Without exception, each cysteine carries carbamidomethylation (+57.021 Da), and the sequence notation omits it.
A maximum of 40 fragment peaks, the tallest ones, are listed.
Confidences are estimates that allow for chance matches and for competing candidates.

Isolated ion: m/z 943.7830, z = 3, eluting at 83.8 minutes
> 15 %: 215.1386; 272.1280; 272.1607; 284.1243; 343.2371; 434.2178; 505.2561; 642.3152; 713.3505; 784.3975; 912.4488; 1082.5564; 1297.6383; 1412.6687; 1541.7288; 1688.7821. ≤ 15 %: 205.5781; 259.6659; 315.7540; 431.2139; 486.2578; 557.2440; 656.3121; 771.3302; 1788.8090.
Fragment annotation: {"434.2178": "y4", "505.2561": "y5", "642.3152": "y6", "713.3505": "y7", "784.3975": "y8", "912.4488": "y9", "1082.5564": "y11", "1297.6383": "y14", "1412.6687": "y15", "1541.7288": "y16", "1688.7821": "y17", "215.1386": "b2", "272.1607": "b3", "486.2578": "b5", "284.1243": "int. DPA", "656.3121": "int. PADCLV"}
Hits:
  TLGVDPADCLVFEDSGAGIQAAHAAGMR	99%
Mods: only the fixed ones | Calculated mass: 2828.3222 Da | Cleavages seen: 14 of 27 | Order not shown by the fragments: T1-L2, V4-D5, P6-V11, S15-A17, G18-I19, A25-R28

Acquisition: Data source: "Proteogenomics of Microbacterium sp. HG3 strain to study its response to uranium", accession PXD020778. Species: Microbacterium sp. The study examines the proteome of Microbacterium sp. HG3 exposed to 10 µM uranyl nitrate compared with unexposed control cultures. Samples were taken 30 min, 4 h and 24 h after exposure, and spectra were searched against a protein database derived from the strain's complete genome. Sample details: strain: HG3. Peptides were produced with trypsin as the protease. Measurements were performed with Q Exactive HF as the instrument.